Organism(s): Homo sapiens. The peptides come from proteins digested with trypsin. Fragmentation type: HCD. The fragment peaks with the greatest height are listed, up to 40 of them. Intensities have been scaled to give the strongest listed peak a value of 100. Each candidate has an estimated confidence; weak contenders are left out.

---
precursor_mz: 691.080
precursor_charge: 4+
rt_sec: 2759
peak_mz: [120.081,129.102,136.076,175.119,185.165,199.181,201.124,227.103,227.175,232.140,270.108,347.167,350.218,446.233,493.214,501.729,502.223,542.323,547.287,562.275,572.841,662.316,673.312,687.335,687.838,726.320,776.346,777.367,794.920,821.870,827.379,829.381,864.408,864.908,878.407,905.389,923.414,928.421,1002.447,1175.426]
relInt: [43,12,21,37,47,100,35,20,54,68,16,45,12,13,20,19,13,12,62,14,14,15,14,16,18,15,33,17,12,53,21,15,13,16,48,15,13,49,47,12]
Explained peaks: [(175.12, "y1"), (232.14, "y2"), (347.17, "y3"), (446.23, "y4"), (547.29, "y5"), (662.32, "y6"), (776.35, "y7"), (905.39, "y8"), (1002.45, "y9"), (501.73, "y9²⁺"), (493.21, "y9-NH3²⁺"), (777.37, "y15-H2O²⁺")]
Plausible peptides:
  (+42.01)-LLDSLEPPGEPGPSTNIPENDTVDGR, 90%
Explained intensity: 35%
Cleavages seen: 9 of 25
Source protein: Protein TFG (TFG, Q92734)
Measured neutral mass: 2760.291 Da
Order taken from the database: L1-I17